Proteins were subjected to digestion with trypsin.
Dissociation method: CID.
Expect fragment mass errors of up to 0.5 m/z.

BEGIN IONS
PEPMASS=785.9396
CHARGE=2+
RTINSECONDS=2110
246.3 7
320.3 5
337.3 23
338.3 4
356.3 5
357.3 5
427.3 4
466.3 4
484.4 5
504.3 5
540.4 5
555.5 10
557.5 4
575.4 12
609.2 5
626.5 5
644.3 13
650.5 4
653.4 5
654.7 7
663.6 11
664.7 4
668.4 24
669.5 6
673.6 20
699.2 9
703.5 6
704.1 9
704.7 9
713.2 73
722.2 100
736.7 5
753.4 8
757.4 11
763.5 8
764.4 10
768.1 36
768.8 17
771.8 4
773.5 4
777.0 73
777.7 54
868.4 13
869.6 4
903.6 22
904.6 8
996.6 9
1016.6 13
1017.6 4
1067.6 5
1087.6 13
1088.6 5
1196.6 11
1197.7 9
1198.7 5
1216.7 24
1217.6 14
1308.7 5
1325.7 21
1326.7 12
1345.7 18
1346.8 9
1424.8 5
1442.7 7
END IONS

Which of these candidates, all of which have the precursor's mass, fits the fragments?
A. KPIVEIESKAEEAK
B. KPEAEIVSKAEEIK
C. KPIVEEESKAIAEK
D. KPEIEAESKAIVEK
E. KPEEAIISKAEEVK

KPEEAIISKAEEVK (E).

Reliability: very high, 99%
Annotation: 246.3 [y2+], 504.3 [y4+], 575.4 [y5+], 703.5 [y6+], 903.6 [y8+], 1016.6 [y9+], 1087.6 [y10+], 1216.7 [y11+], 1345.7 [y12+], 673.6 [y12++], 1442.7 [y13+], 722.2 [y13++], 555.5 [b5+], 668.4 [b6+], 868.4 [b8+], 996.6 [b9+], 1067.6 [b10+], 1196.6 [b11+], 1325.7 [b12+], 663.6 [b12++], 357.3 [y3-H2O+], 773.5 [y7-NH3+], 337.3 [b3-H2O+], 466.3 [b4-H2O+], 650.5 [b6-H2O+], 763.5 [b7-H2O+], 764.4 [b7-NH3+], 1308.7 [b12-NH3+], 753.4 [a7+], 713.2 [b13++ or y13-H2O++], 777.0 [precursor-H2O++], 669.5 [b6+ isotope], 869.6 [b8+ isotope], 904.6 [y8+ isotope], 1017.6 [y9+ isotope], 1088.6 [y10+ isotope], 1197.7 [b11+ isotope], 1217.6 [y11+ isotope], 1326.7 [b12+ isotope], 1346.8 [y12+ isotope]